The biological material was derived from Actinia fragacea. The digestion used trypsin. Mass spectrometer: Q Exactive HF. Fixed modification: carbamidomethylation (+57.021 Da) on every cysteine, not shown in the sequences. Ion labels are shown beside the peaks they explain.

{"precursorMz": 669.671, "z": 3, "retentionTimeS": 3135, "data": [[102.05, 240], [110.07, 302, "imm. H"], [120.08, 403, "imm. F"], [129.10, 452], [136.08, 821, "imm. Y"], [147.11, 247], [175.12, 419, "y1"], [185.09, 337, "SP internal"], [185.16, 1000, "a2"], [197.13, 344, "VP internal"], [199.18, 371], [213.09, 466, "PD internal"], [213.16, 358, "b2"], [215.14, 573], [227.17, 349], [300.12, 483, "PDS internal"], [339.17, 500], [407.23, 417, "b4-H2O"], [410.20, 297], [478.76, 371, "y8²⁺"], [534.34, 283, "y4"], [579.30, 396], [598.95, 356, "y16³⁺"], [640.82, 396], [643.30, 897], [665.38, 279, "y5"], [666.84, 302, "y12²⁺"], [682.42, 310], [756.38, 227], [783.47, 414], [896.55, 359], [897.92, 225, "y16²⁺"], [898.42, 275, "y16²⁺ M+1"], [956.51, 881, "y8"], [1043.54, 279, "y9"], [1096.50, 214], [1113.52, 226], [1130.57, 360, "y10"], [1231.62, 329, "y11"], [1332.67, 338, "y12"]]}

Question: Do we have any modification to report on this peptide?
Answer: No, there is none to report.

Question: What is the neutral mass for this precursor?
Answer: By the relation M = (m/z − 1.00728) × 3, M is 2005.991 Da.

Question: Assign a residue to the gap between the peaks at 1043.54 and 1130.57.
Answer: Gap of 87.03 observed, consistent with residue mass 87.03 for serine (S).

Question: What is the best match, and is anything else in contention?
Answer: IVPDSYTTSSPGHMFVIR
How sure: secure, 99%